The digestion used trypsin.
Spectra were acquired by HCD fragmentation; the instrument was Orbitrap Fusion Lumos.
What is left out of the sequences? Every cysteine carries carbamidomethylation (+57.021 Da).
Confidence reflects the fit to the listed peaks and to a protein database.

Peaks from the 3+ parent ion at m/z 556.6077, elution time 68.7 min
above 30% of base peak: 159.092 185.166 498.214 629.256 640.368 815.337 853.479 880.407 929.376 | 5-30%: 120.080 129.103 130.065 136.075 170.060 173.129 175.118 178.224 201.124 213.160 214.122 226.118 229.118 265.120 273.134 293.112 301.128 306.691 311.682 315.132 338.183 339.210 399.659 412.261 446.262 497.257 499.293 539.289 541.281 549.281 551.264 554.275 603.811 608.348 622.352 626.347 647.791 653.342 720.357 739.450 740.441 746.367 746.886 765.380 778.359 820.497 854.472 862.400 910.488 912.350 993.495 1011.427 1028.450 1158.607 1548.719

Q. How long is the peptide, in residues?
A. Length: 13 residues.

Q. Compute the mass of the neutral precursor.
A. The calculation (m/z − 1.00728) × 3 returns 1666.801 Da.

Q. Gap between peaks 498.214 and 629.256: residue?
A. The separation is 131.042, consistent with methionine (M) at residue mass 131.040.

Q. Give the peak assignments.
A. y4 = 629.256; y3 = 498.214; y5 = 815.337; y6 = 929.376; imm(W) = 159.092; b6 = 640.368; b8 = 853.479; y10-NH3(2+) = 647.791; imm(Y) = 136.075; y6-NH3 = 912.350; y1 = 175.118; a2 = 201.124; y5-NH3(2+) = 399.659; y2 = 338.183; b6-H2O = 622.352; y11(2+) = 720.357; b2 = 229.118; y4(2+) = 315.132; internal NW-CO = 273.134; y7 = 1028.450; y7-NH3 = 1011.427; internal NW = 301.128; b6-H2O(2+) = 311.682

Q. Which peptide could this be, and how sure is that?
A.
1. LDKPSVVNWMCYR	secure